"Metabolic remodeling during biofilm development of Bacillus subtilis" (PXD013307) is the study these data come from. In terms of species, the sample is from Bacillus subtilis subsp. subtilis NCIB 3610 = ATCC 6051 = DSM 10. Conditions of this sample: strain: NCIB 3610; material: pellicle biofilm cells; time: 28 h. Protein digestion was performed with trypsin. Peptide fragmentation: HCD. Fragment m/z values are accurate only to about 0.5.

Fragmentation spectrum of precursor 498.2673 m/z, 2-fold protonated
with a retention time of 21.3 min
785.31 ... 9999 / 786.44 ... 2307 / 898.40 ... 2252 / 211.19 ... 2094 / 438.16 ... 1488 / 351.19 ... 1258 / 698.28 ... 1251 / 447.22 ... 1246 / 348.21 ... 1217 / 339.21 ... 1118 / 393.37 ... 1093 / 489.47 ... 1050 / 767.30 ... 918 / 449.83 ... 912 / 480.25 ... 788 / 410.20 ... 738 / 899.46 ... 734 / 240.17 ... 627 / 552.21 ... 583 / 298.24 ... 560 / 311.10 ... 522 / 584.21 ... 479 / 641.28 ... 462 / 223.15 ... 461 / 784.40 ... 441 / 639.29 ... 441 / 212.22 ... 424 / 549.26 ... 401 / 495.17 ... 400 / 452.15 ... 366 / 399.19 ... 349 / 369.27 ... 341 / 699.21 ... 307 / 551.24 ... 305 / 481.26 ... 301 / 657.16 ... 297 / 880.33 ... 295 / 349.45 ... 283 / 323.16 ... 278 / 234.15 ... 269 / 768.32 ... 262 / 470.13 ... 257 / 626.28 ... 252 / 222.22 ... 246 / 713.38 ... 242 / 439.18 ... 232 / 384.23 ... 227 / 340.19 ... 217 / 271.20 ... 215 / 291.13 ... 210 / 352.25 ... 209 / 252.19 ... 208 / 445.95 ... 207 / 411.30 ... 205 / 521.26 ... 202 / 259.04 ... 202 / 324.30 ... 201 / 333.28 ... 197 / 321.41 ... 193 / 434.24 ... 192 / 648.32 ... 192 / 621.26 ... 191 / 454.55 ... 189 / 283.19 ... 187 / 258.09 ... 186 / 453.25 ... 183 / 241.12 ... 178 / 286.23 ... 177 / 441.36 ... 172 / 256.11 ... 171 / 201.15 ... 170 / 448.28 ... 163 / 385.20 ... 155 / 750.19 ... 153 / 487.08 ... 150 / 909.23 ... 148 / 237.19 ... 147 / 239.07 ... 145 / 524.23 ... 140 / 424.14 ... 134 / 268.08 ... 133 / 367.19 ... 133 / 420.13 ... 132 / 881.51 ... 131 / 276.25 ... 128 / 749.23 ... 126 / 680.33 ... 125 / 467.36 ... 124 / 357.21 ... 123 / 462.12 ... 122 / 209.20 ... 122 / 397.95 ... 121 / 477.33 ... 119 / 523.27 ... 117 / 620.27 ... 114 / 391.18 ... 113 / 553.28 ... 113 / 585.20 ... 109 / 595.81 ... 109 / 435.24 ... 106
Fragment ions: y2 +SK at 234.15 | y3 +G at 291.13 | y4 +G at 348.21 | y5 +V at 447.22 | y6 +H at 584.21 | y7 +G at 641.28 | y8 +G at 698.28 | y9 +S at 785.31 | y9^2+ at 393.37 | y10 +I at 898.40 | y10^2+ at 449.83 | b2 +PI at 211.19 | b3 +S at 298.24 | b6 +GGH at 549.26 | y9-H2O at 767.30 | y10-H2O at 880.33 | a6 at 521.26 | precursor-H2O^2+ at 489.47 | y5 isotope at 448.28 | y6 isotope at 585.20 | y8 isotope at 699.21 | y9 isotope at 786.44 | y10-H2O isotope at 881.51 | y10 isotope at 899.46
Assignment: PISGGHVGGSK
Confidence: 0.99
Other candidates: nothing close
PTMs: none
Molecular formula: C42H70N14O14
Error: +0.5 ppm
Bonds covered: 9 of 10
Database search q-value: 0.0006
From protein: Aerobic glycerol-3-phosphate dehydrogenase (glpD, P18158)
Observed mass: 994.520 Da
Cleavage: one end was not made by the enzyme
Residues whose order the peaks leave open: S10-K11